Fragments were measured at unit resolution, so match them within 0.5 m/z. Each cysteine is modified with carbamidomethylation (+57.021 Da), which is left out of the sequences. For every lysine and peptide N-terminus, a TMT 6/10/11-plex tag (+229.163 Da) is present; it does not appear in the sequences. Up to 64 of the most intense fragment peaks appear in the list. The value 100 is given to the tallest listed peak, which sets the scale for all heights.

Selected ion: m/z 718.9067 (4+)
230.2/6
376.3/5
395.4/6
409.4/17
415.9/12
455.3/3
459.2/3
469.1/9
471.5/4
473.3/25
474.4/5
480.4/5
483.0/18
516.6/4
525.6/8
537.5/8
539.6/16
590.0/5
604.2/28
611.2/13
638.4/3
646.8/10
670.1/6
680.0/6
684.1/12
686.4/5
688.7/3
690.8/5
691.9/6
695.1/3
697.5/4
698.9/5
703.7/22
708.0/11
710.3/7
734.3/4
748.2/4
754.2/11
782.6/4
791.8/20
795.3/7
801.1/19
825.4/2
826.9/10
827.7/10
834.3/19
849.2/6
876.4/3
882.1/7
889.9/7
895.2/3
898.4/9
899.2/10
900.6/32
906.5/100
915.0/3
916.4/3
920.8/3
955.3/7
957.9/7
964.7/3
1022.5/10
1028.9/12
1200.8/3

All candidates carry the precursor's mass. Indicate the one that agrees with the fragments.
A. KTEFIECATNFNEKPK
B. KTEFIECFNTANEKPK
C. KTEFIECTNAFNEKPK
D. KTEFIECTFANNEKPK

C, KTEFIECTNAFNEKPK.

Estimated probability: 99%
What each peak is:
m/z 376.3: y1
m/z 409.4: b3(2+)
m/z 415.9: y3(2+)
m/z 455.3: y2-H2O
m/z 473.3: y2
m/z 474.4: y2 isotope
m/z 480.4: y4(2+)
m/z 483.0: b4(2+)
m/z 537.5: y5(2+)
m/z 539.6: b5(2+)
m/z 604.2: b6(2+)
m/z 611.2: y6(2+)
m/z 646.8: y7(2+)
m/z 684.1: b7(2+)
m/z 703.7: y8(2+)
m/z 734.3: b8(2+)
m/z 754.2: y9(2+)
m/z 791.8: b9(2+)
m/z 801.1: b14(3+)
m/z 826.9: b10(2+)
m/z 834.3: y10(2+)
m/z 898.4: y11(2+)
m/z 900.6: b11(2+)
m/z 955.3: y12(2+)
m/z 964.7: b4
m/z 1028.9: y13(2+)
m/z 1200.8: b14(2+)